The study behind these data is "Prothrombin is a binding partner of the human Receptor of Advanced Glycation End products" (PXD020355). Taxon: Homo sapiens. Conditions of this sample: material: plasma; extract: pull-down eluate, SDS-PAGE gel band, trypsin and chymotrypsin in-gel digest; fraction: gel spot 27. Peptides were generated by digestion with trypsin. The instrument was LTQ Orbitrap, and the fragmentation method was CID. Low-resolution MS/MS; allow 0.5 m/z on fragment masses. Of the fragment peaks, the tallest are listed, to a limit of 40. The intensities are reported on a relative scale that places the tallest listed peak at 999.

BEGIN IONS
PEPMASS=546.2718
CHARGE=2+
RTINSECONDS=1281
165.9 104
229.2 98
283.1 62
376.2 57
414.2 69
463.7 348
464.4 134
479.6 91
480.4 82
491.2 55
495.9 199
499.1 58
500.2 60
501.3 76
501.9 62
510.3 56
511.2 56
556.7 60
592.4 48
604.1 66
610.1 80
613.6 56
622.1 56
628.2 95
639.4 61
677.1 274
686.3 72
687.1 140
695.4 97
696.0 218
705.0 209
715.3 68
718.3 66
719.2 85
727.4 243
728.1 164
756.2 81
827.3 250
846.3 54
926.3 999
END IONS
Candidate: AADIEQQAVF [99%]
Modifications: none; Molecular formula: C48H74N12O17; Backbone bonds with an ion: 5 of 9; Protein: Coagulation factor V (F5, P12259); Protein's organism: Homo sapiens; Peptide ends: one end was not made by the enzyme; Residues whose order the peaks leave open: A1-E5
What each peak is:
165.9  y1+
500.2  b5+
628.2  b6+
756.2  b7+
827.3  b8+
926.3  b9+
610.1  b6-H2O+